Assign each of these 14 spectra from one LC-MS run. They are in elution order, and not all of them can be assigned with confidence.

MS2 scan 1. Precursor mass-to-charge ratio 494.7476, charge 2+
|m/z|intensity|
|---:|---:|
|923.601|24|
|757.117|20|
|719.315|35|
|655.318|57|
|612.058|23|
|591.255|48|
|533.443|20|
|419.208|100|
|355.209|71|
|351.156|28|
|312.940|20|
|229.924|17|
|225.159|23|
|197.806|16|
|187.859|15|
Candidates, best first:
- LGVQGDPM(ox)R [90%]
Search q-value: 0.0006; Neutral mass: 987.481 Da; Order taken from the database: L1-V3, G5-D6, P7-R9
Peak identities: 351.156 y6-H2O(2+), 355.209 y3-CH4SO, 419.208 y3, 591.255 y5, 655.318 y6-CH4SO, 719.315 y6

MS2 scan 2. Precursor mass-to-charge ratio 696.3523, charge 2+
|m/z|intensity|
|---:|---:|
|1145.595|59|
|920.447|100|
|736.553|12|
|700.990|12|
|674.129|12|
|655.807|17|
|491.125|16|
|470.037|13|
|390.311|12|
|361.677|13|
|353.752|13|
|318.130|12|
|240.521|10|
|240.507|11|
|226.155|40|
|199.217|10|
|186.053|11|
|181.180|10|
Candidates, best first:
- VM(ox)PKPTPESSFR [90%]
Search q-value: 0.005; Neutral mass: 1390.690 Da; Order taken from the database: V1-M2, P3-K4, P5-T6, P7-R12
Peak identities: 226.155 int(PK), 361.677 y6(2+), 920.447 y8, 1145.595 y10

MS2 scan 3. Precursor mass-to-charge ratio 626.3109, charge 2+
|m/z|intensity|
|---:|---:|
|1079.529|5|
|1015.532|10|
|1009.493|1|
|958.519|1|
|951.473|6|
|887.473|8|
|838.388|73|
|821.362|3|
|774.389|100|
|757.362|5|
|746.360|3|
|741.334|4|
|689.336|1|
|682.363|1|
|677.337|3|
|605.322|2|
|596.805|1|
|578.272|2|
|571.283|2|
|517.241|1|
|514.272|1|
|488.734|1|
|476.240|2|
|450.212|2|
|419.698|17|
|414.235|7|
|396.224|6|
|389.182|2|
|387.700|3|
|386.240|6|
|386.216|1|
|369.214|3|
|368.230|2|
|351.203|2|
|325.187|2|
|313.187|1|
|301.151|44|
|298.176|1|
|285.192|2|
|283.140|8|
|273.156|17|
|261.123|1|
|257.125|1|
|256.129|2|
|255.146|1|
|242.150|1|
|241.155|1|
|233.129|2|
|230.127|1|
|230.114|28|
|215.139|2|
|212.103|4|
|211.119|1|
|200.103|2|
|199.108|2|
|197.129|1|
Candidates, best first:
- TAGAIPYQQM(ox)R [99%]
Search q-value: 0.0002; Neutral mass: 1250.607 Da; Order taken from the database: T1-A2, Q9-R11
Peak identities: 200.103 int(AGA), 212.103 b3-H2O, 230.114 b3, 233.129 int(PY-CO), 242.150 int(GAI), 257.125 int(QQ), 261.123 int(PY), 273.156 a4, 283.140 b4-H2O, 301.151 b4, 313.187 int(AGAI), 386.216 y3-CH4SO, 386.240 a5, 387.700 y6-CH4SO(2+), 389.182 int(PYQ), 396.224 b5-H2O, 414.235 b5, 419.698 y6(2+), 450.212 y3, 476.240 y7(2+), 514.272 y4-CH4SO, 517.241 int(PYQQ), 578.272 y4, 677.337 y5-CH4SO, 741.334 y5, 774.389 y6-CH4SO, 821.362 y6-NH3, 838.388 y6, 887.473 y7-CH4SO, 951.473 y7, 1015.532 y9-CH4SO, 1079.529 y9

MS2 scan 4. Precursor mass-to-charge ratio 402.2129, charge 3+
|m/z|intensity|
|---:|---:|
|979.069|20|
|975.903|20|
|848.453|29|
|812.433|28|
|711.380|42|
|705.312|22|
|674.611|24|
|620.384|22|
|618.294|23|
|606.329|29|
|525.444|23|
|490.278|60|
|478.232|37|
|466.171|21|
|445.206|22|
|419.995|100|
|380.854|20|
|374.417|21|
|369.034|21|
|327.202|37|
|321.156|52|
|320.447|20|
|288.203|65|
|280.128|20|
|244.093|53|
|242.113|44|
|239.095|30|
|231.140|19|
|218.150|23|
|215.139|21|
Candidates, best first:
- IDQELKEAMK [90%]
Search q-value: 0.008; Neutral mass: 1203.617 Da; Order taken from the database: I1-Q3, E4-L5, E7-K10
Peak identities: 478.232 y4, 606.329 y5, 848.453 y7

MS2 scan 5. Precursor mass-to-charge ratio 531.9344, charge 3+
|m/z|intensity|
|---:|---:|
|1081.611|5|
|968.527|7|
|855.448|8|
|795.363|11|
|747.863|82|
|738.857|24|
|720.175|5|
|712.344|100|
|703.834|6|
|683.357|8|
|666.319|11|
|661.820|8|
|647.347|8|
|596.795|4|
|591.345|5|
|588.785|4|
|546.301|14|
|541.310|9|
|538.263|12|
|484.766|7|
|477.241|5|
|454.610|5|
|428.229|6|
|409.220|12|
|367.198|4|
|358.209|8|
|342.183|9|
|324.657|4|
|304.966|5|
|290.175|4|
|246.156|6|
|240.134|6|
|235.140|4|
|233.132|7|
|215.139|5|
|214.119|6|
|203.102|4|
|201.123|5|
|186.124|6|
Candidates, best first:
- VATERELEQEYAR [99%]
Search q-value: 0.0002; Neutral mass: 1592.781 Da; Order taken from the database: E4-L7, A12-R13
Peak identities: 246.156 y2, 324.657 y5-H2O(2+), 409.220 y3, 538.263 y4, 588.785 y9-NH3(2+), 661.820 y10(2+), 666.319 y5, 703.834 y11-NH3(2+), 712.344 y11(2+), 738.857 y12-H2O(2+), 747.863 y12(2+), 795.363 y6

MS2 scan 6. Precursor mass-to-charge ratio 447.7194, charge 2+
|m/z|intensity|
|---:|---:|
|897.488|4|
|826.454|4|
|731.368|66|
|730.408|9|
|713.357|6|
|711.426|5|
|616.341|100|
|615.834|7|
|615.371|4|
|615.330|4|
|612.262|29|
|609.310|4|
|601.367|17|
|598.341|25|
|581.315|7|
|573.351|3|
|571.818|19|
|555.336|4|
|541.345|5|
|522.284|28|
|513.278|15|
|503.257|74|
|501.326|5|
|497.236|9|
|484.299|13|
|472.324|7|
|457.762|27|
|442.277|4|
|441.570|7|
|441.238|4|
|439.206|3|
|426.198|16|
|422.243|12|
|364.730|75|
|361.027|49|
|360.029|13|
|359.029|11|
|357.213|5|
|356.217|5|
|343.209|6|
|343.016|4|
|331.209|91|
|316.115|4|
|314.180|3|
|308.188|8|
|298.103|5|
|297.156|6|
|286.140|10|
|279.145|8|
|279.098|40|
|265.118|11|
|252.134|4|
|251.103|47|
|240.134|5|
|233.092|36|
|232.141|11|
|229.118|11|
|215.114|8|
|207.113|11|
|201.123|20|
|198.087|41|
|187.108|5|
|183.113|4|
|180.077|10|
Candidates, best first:
- YDLGDVGR [99%]
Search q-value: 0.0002; Neutral mass: 893.424 Da; Order taken from the database: G4-D5, G7-R8
Peak identities: 201.123 int(DL-CO), 215.114 y2-NH3, 229.118 int(DL), 232.141 y2, 251.103 a2, 252.134 y5(2+), 279.098 b2, 286.140 int(DLG), 314.180 y3-NH3, 331.209 y3, 439.206 parent-NH3(2+), 503.257 y5, 616.341 y6, 713.357 y7-H2O, 731.368 y7

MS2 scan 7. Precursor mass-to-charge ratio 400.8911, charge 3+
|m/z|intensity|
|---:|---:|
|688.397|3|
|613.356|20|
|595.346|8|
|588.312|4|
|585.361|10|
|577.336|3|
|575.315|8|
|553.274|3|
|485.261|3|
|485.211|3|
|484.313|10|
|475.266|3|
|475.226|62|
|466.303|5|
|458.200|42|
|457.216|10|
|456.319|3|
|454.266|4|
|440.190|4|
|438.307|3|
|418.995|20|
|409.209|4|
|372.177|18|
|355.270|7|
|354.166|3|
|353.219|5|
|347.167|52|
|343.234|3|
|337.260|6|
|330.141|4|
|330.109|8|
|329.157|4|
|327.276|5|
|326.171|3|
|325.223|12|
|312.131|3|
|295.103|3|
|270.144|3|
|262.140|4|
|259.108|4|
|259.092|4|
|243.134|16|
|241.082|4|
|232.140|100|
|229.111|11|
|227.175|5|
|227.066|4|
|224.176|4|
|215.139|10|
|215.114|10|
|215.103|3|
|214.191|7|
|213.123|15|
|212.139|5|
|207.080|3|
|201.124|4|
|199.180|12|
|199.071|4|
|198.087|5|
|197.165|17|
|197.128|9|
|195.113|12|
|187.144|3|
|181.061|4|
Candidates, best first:
- KILEEIQDGR [99%]
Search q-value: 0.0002; Neutral mass: 1199.651 Da; Order taken from the database: K1-L3, G9-R10
Peak identities: 199.180 int(IL-CO), 214.191 a2, 215.114 y2-NH3, 215.139 int(LE-CO), 224.176 b2-H2O, 227.175 int(IL), 229.111 y4-H2O(2+), 232.140 y2, 241.082 int(EE-H2O), 243.134 int(LE), 259.092 int(EE), 327.276 a3, 329.157 y3-H2O, 330.141 y3-NH3, 337.260 b3-H2O, 347.167 y3, 354.166 int(LEE-H2O), 355.270 b3, 372.177 int(LEE), 456.319 a4, 457.216 y4-H2O, 458.200 y4-NH3, 466.303 b4-H2O, 475.226 y4, 484.313 b4, 485.261 int(ILEE), 585.361 a5, 588.312 y5, 595.346 b5-H2O, 613.356 b5

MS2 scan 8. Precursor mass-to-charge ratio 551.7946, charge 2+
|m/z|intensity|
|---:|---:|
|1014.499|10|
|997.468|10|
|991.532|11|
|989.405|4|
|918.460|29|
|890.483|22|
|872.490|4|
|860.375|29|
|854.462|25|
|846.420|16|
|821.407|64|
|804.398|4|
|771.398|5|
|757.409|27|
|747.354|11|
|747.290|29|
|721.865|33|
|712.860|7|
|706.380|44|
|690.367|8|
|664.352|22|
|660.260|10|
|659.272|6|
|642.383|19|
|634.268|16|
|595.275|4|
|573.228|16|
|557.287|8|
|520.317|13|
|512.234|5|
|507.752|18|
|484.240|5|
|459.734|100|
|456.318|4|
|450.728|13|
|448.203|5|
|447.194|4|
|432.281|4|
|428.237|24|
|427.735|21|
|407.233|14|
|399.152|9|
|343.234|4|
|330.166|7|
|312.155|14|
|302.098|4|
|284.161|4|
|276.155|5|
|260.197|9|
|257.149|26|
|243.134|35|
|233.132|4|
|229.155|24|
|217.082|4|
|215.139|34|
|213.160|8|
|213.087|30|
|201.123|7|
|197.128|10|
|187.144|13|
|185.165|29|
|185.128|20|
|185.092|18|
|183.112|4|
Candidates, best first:
- IAPDGEIM(ox)LK [99%]
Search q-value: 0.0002; Neutral mass: 1101.575 Da; Order taken from the database: I1-A2, G5-E6, L9-K10
Peak identities: 185.128 b2, 260.197 y2, 302.098 int(DGE), 343.234 y3-CH4SO, 399.152 int(PDGE), 407.233 y3, 427.735 y8-CH4SO(2+), 447.194 int(GEIM(ox)), 450.728 y8-H2O(2+), 456.318 y4-CH4SO, 459.734 y8(2+), 512.234 int(PDGEI), 520.317 y4, 642.383 y6-CH4SO, 659.272 int(PDGEIM(ox)), 706.380 y6, 757.409 y7-CH4SO, 821.407 y7, 854.462 y8-CH4SO, 918.460 y8

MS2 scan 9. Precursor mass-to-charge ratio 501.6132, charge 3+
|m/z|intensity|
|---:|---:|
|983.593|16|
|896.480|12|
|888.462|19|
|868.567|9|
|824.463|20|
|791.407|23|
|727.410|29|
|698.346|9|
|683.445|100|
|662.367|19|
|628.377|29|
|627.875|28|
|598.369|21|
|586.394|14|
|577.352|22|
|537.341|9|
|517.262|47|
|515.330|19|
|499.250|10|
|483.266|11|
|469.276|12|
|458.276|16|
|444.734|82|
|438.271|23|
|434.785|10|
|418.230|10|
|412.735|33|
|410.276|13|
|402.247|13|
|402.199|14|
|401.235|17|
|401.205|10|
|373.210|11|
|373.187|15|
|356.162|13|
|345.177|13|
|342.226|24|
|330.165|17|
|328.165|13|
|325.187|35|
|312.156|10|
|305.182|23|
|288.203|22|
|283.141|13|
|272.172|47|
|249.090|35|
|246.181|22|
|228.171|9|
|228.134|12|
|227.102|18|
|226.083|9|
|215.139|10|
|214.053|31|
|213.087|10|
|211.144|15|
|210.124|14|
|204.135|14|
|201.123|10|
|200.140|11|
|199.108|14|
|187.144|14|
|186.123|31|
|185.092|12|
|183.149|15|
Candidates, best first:
- TM(ox)TGLDGKPLNIVK [99%]
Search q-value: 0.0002; Neutral mass: 1501.818 Da; Order taken from the database: T1-M2, G4-L5, G7-K8, L10-I12, V13-K14
Peak identities: 185.092 b2-CH4SO, 228.171 y2-H2O, 246.181 y2, 249.090 b2, 325.187 int(PLN), 342.226 y6(2+), 434.785 y8(2+), 438.271 int(PLNI), 537.341 int(PLNIV), 577.352 y11(2+), 586.394 y5, 627.875 y12(2+), 628.377 y12(2+)+i, 683.445 y6, 868.567 y8, 983.593 y9
Probably mixed in: LPEM(ox)LLNR (2+, m/z 501.28): 211.144 b2, 402.247 y3, 515.330 y4, 662.367 y5, 791.407 y6, 888.462 y7

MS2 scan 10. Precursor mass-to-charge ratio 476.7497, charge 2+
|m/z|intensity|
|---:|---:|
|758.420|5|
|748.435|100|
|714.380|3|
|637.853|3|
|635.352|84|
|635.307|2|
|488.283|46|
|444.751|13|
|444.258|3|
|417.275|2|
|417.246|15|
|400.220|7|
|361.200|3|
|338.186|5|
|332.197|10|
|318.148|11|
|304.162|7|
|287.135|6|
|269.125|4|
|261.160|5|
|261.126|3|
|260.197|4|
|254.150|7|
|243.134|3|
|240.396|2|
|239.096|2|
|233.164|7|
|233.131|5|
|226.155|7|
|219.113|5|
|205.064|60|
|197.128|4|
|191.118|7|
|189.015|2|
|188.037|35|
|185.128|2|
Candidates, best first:
- GM(ox)LFAIER [99%]
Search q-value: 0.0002; Neutral mass: 951.485 Da; Order taken from the database: G1-M2, E7-R8
Peak identities: 185.128 int(AI), 191.118 int(FA-CO), 205.064 b2, 219.113 int(FA), 233.131 int(M(ox)L-CO), 233.164 int(LF-CO), 243.134 int(IE), 254.150 b3-CH4SO, 261.126 int(M(ox)L), 261.160 int(LF), 287.135 y2-NH3, 304.162 y2, 318.148 b3, 332.197 int(LFA), 400.220 y3-NH3, 417.246 y3, 444.751 parent-CH4SO(2+), 488.283 y4, 635.352 y5, 714.380 b7-CH4SO, 748.435 y6

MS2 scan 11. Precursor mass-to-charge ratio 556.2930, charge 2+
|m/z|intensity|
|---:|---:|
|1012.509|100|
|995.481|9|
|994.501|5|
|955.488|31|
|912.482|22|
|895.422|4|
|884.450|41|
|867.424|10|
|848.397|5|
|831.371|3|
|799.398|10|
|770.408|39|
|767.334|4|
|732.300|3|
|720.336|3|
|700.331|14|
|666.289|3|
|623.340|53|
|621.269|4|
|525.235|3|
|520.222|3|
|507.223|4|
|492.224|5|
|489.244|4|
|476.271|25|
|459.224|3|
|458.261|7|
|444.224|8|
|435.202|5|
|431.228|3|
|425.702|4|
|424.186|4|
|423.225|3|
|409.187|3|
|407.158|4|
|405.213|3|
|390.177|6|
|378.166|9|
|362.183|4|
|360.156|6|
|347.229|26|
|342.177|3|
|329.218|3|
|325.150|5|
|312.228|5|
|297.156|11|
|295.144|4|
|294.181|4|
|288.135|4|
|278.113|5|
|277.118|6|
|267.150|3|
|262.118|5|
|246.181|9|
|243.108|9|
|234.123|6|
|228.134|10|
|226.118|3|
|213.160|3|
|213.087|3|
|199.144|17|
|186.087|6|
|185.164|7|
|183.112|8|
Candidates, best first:
- VGANFFETVK [99%]
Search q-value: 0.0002; Neutral mass: 1110.571 Da; Order taken from the database: V9-K10
Peak identities: 186.087 int(AN), 228.134 b3, 234.123 int(NF-CO), 243.108 int(GAN), 246.181 y2, 262.118 int(NF), 267.150 int(FF-CO), 277.118 int(FE), 295.144 int(FF), 325.150 b4-NH3, 329.218 y3-H2O, 342.177 b4, 347.229 y3, 360.156 int(FET-H2O), 378.166 int(FET), 390.177 int(GANF), 409.187 int(NFF), 424.186 int(FFE), 458.261 y4-H2O, 476.271 y4, 489.244 b5, 525.235 int(FFET), 623.340 y5, 770.408 y6, 848.397 b8-H2O, 867.424 y7-NH3, 884.450 y7, 955.488 y8, 994.501 y9-H2O, 995.481 y9-NH3, 1012.509 y9
Probably mixed in: VVLVYNEFK (2+, m/z 555.81): 199.144 b2, 294.181 y2, 312.228 b3, 423.225 y3, 700.331 y5, 799.398 y6, 912.482 y7

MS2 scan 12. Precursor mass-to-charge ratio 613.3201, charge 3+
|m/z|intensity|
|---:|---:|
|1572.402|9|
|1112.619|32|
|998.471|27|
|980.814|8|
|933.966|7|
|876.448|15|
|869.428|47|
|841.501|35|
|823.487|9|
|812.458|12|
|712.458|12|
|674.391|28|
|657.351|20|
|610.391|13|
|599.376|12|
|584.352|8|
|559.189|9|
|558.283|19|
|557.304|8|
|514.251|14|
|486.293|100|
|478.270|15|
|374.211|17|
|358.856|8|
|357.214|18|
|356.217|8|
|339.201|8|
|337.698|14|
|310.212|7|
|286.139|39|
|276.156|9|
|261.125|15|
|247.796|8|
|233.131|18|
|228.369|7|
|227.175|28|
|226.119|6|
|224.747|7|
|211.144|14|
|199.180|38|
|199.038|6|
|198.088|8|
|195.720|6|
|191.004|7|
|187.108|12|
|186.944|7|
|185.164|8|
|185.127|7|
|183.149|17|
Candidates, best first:
- M(ox)ILPINTYSDPVLAM(ox)K [90%]
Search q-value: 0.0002; Neutral mass: 1836.938 Da; Order taken from the database: M1-I2, P4-I5, N6-Y8, S9-D10, P11-V12, L13-K16
Peak identities: 233.131 a2, 261.125 b2, 310.212 b3-CH4SO, 337.698 y6(2+), 374.211 b3, 478.270 y4, 584.352 b5, 610.391 y6-CH4SO, 674.391 y6, 876.448 y8

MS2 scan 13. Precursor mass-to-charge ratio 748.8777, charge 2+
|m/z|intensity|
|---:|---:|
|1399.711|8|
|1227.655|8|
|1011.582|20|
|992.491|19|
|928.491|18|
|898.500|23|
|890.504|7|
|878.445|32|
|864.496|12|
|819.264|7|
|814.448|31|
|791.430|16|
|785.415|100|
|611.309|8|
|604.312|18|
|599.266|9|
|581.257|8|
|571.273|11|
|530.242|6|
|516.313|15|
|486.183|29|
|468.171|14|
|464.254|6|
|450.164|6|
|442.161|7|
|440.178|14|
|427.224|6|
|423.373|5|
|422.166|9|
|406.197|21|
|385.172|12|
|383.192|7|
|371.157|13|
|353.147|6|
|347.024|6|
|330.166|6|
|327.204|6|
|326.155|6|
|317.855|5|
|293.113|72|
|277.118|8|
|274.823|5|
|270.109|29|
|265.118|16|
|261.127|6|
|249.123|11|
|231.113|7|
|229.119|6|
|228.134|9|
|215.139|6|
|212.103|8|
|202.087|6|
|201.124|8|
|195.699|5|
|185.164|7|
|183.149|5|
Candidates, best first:
- YELVNPLGM(ox)LM(ox)GK [90%]
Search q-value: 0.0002; Neutral mass: 1495.741 Da; Order taken from the database: Y1-E2, P6-M9, L10-K13
Peak identities: 265.118 a2, 293.113 b2, 327.204 int(LVN), 406.197 b3, 464.254 y4, 604.312 y6-CH4SO, 814.448 y8-CH4SO, 878.445 y8, 928.491 y9-CH4SO, 992.491 y9

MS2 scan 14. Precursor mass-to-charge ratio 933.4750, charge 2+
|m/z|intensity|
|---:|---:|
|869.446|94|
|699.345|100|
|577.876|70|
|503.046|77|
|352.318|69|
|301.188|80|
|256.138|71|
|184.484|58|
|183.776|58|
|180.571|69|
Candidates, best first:
- (pyro)-QAVELLNM(ox)VGIPNPSER [60%]
Neutral mass: 1864.935 Da
Peak identities: 699.345 y6, 869.446 y8

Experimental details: The sample is from Chlorobaculum tepidum TLS. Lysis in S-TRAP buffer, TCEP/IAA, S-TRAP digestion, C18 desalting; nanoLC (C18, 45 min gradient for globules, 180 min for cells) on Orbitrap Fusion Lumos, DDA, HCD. The sample: material: extracellular sulfur globules; time: 20 hours post incubation. Digestion protease: trypsin. Precursors were fragmented using HCD.